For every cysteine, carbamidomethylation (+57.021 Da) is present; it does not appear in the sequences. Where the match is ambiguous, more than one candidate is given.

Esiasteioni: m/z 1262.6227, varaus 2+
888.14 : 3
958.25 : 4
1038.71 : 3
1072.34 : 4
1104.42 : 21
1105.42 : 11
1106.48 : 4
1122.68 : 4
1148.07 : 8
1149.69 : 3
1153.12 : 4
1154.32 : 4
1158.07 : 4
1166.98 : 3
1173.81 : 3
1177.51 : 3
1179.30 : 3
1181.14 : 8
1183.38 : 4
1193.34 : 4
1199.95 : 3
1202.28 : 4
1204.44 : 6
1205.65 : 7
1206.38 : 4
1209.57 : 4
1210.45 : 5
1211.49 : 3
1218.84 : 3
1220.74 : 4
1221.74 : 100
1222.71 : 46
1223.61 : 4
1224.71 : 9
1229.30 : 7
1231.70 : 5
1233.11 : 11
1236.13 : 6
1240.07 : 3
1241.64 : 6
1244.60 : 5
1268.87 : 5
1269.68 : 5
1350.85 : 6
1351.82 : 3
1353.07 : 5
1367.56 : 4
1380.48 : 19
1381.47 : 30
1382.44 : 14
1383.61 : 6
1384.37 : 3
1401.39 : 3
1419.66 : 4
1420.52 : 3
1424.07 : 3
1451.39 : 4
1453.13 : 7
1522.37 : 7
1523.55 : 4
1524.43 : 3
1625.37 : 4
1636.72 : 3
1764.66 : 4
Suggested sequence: no reliable match

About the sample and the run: Digestion was done with trypsin. The data were collected using CID fragmentation. Expect fragment mass errors of up to 0.5 m/z.